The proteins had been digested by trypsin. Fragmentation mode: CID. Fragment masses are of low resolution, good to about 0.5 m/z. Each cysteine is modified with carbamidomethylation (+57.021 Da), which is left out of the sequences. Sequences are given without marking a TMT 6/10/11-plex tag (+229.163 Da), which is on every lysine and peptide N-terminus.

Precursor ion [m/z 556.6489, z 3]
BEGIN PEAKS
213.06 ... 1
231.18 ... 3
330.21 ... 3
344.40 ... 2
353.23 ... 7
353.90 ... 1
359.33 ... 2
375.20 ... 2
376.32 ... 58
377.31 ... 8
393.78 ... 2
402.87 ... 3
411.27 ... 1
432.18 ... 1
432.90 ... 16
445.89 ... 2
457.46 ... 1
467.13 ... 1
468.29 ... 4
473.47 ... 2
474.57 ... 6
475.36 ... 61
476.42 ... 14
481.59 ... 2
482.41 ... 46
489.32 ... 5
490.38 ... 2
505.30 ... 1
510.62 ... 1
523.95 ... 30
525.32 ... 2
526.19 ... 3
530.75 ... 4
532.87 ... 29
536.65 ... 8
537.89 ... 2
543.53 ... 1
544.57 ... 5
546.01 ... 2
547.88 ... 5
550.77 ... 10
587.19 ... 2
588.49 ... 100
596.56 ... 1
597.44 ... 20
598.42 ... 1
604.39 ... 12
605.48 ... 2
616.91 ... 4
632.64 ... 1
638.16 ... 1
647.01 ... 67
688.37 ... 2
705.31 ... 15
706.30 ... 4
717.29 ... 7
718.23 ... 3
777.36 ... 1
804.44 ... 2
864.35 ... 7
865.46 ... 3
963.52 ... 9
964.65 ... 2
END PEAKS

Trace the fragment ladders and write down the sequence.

Precursor neutral mass is 1666.925 Da (m/z 556.6489, charge state 3+).

y ladder (C-terminus first), start = water + proton (19.018):
y1 376.32: +357.30 = K(+229.16)
y2 475.36: +99.04 = V
y3 604.39: +129.03 = E
y4 705.31: +100.92 = T
The whole peptide (MH+) lies 962.62 above the last y ion, matching a gap (residues unknown)

Here is the b series, read from the N-terminus and starting from a proton (1.007):
b? 717.29: +716.28 = a gap (residues unknown)
b? 864.35: +147.06 = F
b? 963.52: +99.17 = V

Sequence with mass gaps: (716.28 Da)FVTEVK.

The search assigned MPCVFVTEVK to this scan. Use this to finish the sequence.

(+229.16)-MPC(+57.02)V weighs 716.355, for the gap of 716.28.
Total: 1666.919 Da calculated, 1666.925 Da from the precursor.

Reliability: 99%
Fragment matches: y4++ (353.23), y1 (376.32), y1 isotope (377.31), y5-H2O++ (393.78), y5++ (402.87), b5++ (432.90), y2 (475.36), b6++ (482.41), b7-H2O++ (523.95), b7++ (532.87), prec-H2O+++ (550.77), b8-H2O++ (588.49), b8++ (597.44), y3 (604.39), y3 isotope (605.48), b9++ (647.01), y4 (705.31), y4 isotope (706.30), b4 (717.29), b4 isotope (718.23), b5 (864.35), b5 isotope (865.46), b6 (963.52), b6 isotope (964.65)